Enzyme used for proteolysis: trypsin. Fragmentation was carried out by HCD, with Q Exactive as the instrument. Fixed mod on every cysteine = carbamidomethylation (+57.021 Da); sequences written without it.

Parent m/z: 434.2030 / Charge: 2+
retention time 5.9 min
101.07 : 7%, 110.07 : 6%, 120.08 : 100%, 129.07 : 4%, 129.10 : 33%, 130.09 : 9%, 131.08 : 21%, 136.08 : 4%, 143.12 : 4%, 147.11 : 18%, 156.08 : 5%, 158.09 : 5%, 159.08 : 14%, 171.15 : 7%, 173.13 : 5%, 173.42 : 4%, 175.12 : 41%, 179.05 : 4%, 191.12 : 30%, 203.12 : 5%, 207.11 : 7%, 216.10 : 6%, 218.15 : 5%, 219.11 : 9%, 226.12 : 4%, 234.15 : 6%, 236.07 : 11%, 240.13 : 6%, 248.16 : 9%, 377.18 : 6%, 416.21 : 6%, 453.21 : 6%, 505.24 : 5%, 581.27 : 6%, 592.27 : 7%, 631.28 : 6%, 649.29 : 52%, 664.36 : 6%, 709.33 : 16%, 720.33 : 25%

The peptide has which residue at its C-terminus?
Arginine, R.

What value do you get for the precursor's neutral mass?
Result 866.391 Da; calc: (m/z − 1.00728) × 2.

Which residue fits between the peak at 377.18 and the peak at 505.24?
The gap amounts to 128.06; the matching residue is glutamine (Q) at residue mass 128.06.

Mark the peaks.
y1 +R (175.12); y3 +SD (377.18); y4 +Q (505.24); y5 +S (592.27); y6 +G (649.29); y7 +A (720.33); b2 +FA (219.11); y1-NH3 (158.09); y6-H2O (631.28); a2 (191.12); int AG (129.07); int SQ (216.10); immonium Q (101.07); immonium F (120.08)

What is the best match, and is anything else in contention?
FAGSQSDR (prob. 0.99)

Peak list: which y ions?
y1, y3, y4, y5, y6 and y7.

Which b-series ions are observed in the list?
b2.